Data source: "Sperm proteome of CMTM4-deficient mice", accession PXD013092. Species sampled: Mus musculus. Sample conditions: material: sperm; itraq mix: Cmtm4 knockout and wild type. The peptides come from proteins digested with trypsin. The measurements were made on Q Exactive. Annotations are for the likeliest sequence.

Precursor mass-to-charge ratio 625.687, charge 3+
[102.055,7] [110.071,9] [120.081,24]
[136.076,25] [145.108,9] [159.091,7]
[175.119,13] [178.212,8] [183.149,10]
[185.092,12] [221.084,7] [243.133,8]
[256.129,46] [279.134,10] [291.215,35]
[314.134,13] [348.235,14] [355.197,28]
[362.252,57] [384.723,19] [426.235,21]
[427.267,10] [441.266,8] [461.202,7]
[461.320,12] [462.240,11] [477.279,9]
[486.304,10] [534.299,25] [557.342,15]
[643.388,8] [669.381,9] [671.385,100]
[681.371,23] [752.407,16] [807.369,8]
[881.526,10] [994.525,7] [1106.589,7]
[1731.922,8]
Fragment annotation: 671.385 [b(5)]; 362.252 [y(2)]; 291.215 [y(1)]; 534.299 [y(4)]; 120.081 [F immonium]; 681.371 [y(5)]; 752.407 [y(6)]; 557.342 [b(4)]; 486.304 [b(3)]; 881.526 [b(7)]; 477.279 [y(3)]; 145.108 [cleaved tag]; 243.133 [int. LE]; 643.388 [a(5)]; 994.525 [y(8)]; 102.055 [E immonium]
Ranking: {"[iTRAQ4plex]-IVEANPLLEAFGN[Deamidated]AK[iTRAQ4plex]": "secure, 99%"}
Molecular formula: C80[13C]6H139N19[15N]2O25; Calculated mass: 1874.0393 Da; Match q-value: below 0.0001; Source protein: Unconventional myosin-VI (Myo6, Q64331); Organism: Mus musculus; Measured neutral mass: 1874.039 Da; Order taken from the database: I1-E3, P6-L7, L8-E9